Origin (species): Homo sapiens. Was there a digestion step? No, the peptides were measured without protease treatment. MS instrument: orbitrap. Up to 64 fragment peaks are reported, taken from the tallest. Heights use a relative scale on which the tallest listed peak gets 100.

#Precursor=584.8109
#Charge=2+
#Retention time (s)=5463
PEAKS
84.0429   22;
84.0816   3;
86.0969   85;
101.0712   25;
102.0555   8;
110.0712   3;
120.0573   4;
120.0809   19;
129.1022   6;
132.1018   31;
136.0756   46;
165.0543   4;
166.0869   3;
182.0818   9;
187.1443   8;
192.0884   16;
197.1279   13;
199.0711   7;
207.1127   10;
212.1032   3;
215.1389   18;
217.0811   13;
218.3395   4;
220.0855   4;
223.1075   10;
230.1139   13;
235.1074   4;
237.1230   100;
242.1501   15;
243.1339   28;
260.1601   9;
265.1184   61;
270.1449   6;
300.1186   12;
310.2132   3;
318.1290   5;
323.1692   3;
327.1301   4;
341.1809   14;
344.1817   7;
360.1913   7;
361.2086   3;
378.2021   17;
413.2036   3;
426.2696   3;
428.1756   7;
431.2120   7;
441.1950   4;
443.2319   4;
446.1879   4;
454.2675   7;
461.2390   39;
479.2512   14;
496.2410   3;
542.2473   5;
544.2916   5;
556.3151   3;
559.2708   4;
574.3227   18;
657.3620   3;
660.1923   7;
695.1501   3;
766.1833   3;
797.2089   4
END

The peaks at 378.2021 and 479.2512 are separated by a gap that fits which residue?
The spacing of 101.0491 matches threonine (T), whose residue mass is 101.0477.

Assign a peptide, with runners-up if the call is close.
TYLTITDTQL (near certain)

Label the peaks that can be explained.
86.0969 (L/I immonium) | 101.0712 (Q immonium) | 132.1018 (y1) | 136.0756 (Y immonium) | 187.1443 (internal-LT-CO) | 197.1279 (internal-LT-H2O) | 199.0711 (internal-TD-H2O) | 212.1032 (internal-TQ-H2O) | 215.1389 (internal-LT) | 217.0811 (internal-TD) | 230.1139 (internal-TQ) | 237.1230 (a2) | 242.1501 (y2-H2O) | 243.1339 (y2-NH3) | 260.1601 (y2) | 265.1184 (b2) | 300.1186 (internal-TDT-H2O) | 318.1290 (internal-TDT) | 344.1817 (y3-NH3) | 360.1913 (b3-H2O) | 361.2086 (y3) | 378.2021 (b3) | 431.2120 (internal-TITD) | 446.1879 (internal-TDTQ) | 461.2390 (b4-H2O) | 479.2512 (b4) | 559.2708 (y5-H2O) | 574.3227 (b5-H2O)